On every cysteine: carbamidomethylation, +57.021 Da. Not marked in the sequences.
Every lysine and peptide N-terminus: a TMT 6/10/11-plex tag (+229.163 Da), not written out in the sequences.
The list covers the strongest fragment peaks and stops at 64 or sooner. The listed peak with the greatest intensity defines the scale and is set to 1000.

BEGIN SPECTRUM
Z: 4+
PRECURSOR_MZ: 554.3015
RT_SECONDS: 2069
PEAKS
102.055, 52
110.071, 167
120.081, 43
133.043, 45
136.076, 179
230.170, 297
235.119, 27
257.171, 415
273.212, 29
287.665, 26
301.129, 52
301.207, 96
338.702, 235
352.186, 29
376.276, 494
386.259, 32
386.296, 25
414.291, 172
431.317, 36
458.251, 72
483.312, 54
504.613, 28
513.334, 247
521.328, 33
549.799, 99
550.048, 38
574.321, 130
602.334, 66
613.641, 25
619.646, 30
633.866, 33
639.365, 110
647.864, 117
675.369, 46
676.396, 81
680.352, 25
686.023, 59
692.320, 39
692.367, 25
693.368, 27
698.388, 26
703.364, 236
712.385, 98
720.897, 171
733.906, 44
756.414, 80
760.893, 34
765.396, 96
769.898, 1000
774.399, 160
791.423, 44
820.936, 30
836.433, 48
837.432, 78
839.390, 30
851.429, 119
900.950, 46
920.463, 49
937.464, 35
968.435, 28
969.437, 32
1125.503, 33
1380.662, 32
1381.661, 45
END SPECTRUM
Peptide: AICEAYKEDYHK (confident)
Monoisotopic mass: 2213.1759 Da
Precursor error: +0.4 ppm
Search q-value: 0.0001
Species: Felis catus
Precursor neutral mass: 2213.177 Da
Residues whose order the peaks leave open: none
Explained peaks: {"102.06": "immonium E", "110.07": "immonium H", "133.04": "immonium C(cam)", "136.08": "immonium Y", "230.17": "cleaved tag", "257.17": "y2++", "273.21": "a1", "301.13": "internal YH", "301.21": "b1", "338.70": "y3++", "376.28": "y1", "386.30": "a2", "414.29": "b2", "504.61": "y8+++", "513.33": "y2", "521.33": "internal YK", "549.80": "p-H2O++++", "550.05": "p-NH3++++", "574.32": "b3", "602.33": "internal KED", "613.64": "b11+++", "639.37": "y6++", "647.86": "b7++", "675.37": "a4", "676.40": "y3", "703.36": "b4", "712.39": "b8++", "720.90": "y7++", "756.41": "y8++", "760.89": "b9-H2O++", "765.40": "internal YKED", "769.90": "b9++", "774.40": "b5", "791.42": "y4", "820.94": "y9++", "851.43": "b10++", "900.95": "y10++", "920.46": "y5", "937.46": "b6"}

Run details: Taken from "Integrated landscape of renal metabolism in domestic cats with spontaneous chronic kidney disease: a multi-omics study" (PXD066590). The sample under study is from Felis catus. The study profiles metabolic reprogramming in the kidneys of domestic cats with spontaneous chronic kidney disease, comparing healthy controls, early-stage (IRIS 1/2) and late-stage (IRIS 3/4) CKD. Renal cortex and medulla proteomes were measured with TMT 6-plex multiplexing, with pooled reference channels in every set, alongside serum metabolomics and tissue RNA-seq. Recorded for this sample: material: kidney medulla. Digestion protease: trypsin. Analysis was carried out on Orbitrap Fusion Lumos.